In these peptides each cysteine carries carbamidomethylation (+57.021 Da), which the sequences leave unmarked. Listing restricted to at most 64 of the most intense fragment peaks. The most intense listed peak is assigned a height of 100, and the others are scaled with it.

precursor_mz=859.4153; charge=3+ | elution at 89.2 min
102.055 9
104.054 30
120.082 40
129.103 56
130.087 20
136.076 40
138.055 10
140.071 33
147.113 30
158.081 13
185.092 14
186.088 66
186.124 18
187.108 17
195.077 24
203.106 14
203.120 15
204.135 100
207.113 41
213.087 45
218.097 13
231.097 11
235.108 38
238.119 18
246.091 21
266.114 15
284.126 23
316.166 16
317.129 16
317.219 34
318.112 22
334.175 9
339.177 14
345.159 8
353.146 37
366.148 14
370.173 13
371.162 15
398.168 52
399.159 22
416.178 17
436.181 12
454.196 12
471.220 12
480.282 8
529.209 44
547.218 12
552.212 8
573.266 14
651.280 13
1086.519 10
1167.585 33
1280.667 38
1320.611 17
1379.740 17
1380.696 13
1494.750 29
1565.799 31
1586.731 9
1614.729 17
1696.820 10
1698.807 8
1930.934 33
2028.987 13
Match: ETANMVSFMADVIGIRDDMYIGK [secure]
Calculated mass: 2575.2121 Da | Mass error: +4.7 ppm | Bond coverage: 13 of 22 | Observed mass: 2575.224 Da | Stretches of unproven order: E1-T2, A3-N4, S7-M9, G14-M19
Matched peaks: 102.055 -> a1, 104.054 -> M immonium, 120.082 -> F immonium, 129.103 -> y1-H2O, 130.087 -> y1-NH3, 136.076 -> Y immonium, 147.113 -> y1, 186.088 -> AN internal, 186.124 -> y2-H2O, 187.108 -> y2-NH3, 203.106 -> a2, 204.135 -> y2, 207.113 -> SF-CO internal, 213.087 -> b2-H2O, 218.097 -> NM-CO internal, 231.097 -> b2, 235.108 -> SF internal, 246.091 -> NM internal, 284.126 -> b3-H2O, 316.166 -> VSF-H2O internal, 317.129 -> ANM internal, 317.219 -> y3, 318.112 -> MAD internal, 334.175 -> VSF internal, 345.159 -> NMV internal, 366.148 -> SFM internal, 398.168 -> b4-H2O, 416.178 -> b4, 480.282 -> y4, 529.209 -> b5-H2O, 547.218 -> b5, 1167.585 -> y10, 1280.667 -> y11, 1379.740 -> y12, 1494.750 -> y13, 1565.799 -> y14, 1930.934 -> y17

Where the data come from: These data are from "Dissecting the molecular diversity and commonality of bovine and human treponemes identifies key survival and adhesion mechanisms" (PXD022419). Sample conditions: material: cell pellet. Protease used: trypsin. Instrument of acquisition: Q Exactive.